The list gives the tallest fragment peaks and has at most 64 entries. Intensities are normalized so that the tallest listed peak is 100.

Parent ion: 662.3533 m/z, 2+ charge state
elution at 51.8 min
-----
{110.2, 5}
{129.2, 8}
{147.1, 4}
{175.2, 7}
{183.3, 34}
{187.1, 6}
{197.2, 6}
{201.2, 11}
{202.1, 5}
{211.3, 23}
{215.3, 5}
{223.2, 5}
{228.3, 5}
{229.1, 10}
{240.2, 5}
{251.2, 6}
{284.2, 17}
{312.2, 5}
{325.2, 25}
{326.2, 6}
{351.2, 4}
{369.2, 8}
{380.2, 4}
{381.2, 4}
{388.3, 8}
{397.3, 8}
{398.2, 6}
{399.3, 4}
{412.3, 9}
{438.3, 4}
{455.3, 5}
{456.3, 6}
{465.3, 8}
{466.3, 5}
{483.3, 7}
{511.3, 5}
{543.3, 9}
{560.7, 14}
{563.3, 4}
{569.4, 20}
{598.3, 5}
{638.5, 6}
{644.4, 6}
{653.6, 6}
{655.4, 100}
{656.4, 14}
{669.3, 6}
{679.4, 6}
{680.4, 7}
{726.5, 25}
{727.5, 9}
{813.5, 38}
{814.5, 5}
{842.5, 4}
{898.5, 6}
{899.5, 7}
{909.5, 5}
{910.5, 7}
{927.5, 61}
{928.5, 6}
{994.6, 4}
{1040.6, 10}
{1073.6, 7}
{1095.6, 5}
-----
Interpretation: ADPLNSAPGINVR
Chance of being right: 99%
Mods: none
Chemical formula: C56H94N18O19
Theoretical neutral mass: 1322.6943 Da
Precursor error: -1.7 ppm
Explained intensity: 54%
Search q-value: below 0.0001
Fragment ions: 175.2 y1 | 187.1 b2 | 284.2 b3 | 369.2 a4 | 388.3 y3 | 397.3 b4 | 511.3 b5 | 569.4 y11 2+ | 598.3 b6 | 638.5 y6-NH3 | 655.4 y6 | 656.4 y6 13C | 669.3 b7 | 726.5 y7 | 727.5 y7 13C | 813.5 y8 | 814.5 y8 13C | 909.5 y9-H2O | 910.5 y9-NH3 | 927.5 y9 | 928.5 y9 13C | 1040.6 y10

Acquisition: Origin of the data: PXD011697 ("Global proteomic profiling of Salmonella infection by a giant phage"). Recorded for this sample: organism: Salmonella enterica serovar Typhimurium; material: cells; medium: M9CA medium with glucose. Peptides were generated by digestion with trypsin. Mass spectrometer used: Orbitrap Fusion Lumos. Low-resolution MS/MS; allow 0.5 m/z on fragment masses.